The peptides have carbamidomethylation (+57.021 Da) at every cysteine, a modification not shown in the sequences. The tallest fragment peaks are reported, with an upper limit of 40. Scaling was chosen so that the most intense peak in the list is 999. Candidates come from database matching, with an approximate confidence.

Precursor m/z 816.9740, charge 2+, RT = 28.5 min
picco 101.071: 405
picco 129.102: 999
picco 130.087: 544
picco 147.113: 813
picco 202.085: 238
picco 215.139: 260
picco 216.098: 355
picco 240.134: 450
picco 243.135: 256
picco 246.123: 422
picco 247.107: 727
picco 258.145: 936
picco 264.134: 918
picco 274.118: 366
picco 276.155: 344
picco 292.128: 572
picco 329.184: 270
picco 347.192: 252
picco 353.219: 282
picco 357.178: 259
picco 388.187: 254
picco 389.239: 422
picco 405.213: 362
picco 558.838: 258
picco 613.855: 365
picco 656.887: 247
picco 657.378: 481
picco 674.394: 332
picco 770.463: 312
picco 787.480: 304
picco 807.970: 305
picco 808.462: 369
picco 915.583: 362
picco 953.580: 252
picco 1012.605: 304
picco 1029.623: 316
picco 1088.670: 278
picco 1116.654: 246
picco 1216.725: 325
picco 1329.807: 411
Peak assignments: 101.071 -> a1; 129.102 -> y1-H2O; 130.087 -> y1-NH3; 147.113 -> y1; 215.139 -> int LE-CO; 216.098 -> int SQ; 243.135 -> int LE; 258.145 -> y2-H2O; 264.134 -> a2; 274.118 -> b2-H2O; 276.155 -> y2; 292.128 -> b2; 329.184 -> int SQL; 388.187 -> b3-NH3; 389.239 -> y3; 405.213 -> b3; 558.838 -> b9++; 613.855 -> b10-H2O++; 657.378 -> b5-NH3; 674.394 -> b5; 770.463 -> b6-NH3; 787.480 -> b6; 807.970 -> p-H2O++; 808.462 -> p-NH3++; 915.583 -> b7; 1012.605 -> b8-NH3; 1029.623 -> b8; 1116.654 -> b9
Proposed peptide: QYLLRLKNSQLEK [0.99]
Molecular formula: C73H125N21O21 | Calculated mass: 1631.9359 Da | Mass error: -1.5 ppm | Cleavages seen: 10 of 12

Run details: Experimental condition: run type: standard. The method of fragmentation was HCD. The sample consists of synthetic peptides.